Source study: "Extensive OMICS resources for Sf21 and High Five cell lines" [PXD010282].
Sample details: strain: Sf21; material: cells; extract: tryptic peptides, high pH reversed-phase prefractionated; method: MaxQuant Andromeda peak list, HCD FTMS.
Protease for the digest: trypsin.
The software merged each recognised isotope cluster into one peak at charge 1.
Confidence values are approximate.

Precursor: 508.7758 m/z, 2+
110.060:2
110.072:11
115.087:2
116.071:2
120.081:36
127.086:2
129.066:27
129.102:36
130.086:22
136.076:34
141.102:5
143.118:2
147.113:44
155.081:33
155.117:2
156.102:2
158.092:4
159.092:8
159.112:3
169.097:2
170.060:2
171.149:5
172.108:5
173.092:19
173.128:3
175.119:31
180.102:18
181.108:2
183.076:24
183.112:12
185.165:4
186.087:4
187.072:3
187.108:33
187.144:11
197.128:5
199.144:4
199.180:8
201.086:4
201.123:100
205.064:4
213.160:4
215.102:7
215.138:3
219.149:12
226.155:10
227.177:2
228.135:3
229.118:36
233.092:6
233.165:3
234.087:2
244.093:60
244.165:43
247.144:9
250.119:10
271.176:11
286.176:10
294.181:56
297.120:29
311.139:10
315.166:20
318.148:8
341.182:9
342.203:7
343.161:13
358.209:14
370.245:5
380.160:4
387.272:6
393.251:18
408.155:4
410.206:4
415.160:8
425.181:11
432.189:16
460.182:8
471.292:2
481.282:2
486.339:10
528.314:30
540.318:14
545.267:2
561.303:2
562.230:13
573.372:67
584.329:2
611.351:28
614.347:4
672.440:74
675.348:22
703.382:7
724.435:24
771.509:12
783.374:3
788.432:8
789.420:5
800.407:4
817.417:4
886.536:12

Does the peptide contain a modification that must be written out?
Yes, it has oxidation on M4.

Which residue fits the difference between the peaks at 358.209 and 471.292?
The residue mass of leucine or isoleucine (L/I) is 113.084, which matches the gap of 113.083.

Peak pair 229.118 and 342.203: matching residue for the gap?
The residue mass of leucine or isoleucine (L/I) is 113.084, which matches the gap of 113.085.

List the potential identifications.
DLLM[+15.9949]GLNPK (secure, 99%)

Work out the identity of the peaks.
* 201.123 = a2
* 147.113 = y1
* 244.165 = y2
* 229.118 = b2
* 129.102 = y1-H2O
* 528.314 = y5
* 611.351 = y6-CH4SO
* 724.435 = y7-CH4SO
* 675.348 = y6
* 130.086 = y1-NH3
* 432.189 = int M[+15.9949]GLN
* 358.209 = y3
* 226.155 = y2-H2O
* 341.182 = y3-NH3
* 788.432 = y7
* 318.148 = int LM[+15.9949]G
* 342.203 = b3
* 471.292 = y4

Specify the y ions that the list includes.
y1, y2, y3, y4, y5, y6 and y7.